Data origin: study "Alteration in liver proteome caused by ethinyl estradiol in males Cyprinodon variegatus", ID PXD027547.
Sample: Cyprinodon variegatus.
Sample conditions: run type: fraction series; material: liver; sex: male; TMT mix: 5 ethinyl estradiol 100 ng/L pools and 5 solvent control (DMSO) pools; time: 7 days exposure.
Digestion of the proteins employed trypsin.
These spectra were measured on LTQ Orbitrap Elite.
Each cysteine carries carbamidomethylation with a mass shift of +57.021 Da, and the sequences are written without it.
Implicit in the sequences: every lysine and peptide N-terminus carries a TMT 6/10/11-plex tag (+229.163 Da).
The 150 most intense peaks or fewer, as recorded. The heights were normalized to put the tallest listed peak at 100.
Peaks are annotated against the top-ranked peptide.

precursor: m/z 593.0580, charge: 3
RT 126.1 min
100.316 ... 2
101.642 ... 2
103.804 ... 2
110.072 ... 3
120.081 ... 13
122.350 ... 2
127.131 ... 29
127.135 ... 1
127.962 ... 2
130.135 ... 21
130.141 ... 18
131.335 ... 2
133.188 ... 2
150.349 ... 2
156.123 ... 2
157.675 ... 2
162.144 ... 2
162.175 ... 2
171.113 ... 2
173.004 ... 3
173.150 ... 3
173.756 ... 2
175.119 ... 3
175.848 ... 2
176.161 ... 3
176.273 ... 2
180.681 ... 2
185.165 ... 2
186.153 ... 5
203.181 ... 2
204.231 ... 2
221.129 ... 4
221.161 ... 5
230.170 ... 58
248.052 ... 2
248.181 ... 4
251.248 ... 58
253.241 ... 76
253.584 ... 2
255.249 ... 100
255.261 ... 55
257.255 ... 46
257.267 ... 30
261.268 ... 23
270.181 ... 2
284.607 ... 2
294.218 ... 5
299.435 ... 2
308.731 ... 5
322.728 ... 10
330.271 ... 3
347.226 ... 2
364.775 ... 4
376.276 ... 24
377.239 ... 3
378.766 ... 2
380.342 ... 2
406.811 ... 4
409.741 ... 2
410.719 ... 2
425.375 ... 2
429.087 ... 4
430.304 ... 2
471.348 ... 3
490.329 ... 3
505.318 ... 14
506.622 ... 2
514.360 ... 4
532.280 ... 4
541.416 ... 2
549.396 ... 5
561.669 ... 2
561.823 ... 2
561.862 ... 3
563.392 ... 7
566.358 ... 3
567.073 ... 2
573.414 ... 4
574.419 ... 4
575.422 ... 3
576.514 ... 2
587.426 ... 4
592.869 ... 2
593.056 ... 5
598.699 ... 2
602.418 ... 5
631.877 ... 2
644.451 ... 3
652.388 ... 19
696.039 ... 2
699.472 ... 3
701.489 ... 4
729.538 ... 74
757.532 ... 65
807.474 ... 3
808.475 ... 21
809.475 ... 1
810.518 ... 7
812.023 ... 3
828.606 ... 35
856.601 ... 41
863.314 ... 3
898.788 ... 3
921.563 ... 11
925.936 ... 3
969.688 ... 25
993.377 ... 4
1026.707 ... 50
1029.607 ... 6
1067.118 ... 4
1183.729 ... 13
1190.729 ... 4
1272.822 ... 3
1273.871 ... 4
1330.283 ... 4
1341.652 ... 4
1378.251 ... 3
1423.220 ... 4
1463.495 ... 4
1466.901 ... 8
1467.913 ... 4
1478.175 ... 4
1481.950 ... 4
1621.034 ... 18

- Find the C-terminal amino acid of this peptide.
  That is lysine (K).

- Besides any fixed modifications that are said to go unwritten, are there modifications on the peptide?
  None to report.

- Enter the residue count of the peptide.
  Residues: 10.

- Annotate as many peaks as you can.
  120.08 [F immonium] | 127.13 [reporter ion] | 127.14 [reporter ion] | 130.14 [reporter ion] | 130.14 [reporter ion] | 230.17 [whole tag] | 270.18 [GLV internal] | 294.22 [b1(2+)] | 322.73 [b2(2+)] | 376.28 [y1] | 505.32 [y2] | 563.39 [b7(2+)] | 587.43 [b1] | 593.06 [precursor(3+)] | 644.45 [b2] | 652.39 [y3] | 729.54 [a3] | 757.53 [b3] | 808.48 [y5] | 809.48 [y5 isotope] | 828.61 [a4] | 856.60 [b4] | 921.56 [y6] | 969.69 [b5] | 1026.71 [b6] | 1190.73 [y9]

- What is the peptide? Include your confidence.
  KGLVLGVFEK
Confidence: 99%